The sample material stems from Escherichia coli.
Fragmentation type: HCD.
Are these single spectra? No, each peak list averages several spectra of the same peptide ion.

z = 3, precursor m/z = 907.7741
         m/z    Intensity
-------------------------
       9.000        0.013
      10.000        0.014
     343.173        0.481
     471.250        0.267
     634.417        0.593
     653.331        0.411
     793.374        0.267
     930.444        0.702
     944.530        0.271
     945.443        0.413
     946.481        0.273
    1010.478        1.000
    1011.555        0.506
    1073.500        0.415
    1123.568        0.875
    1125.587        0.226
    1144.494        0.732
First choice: AHYVLM(ox)N(deam)VEAPQEVIDELETTFR
ID confidence: uncertain
Explained peaks:
y5 653.331
y8 1010.478
y9 1123.568
b4 471.250
b8 945.443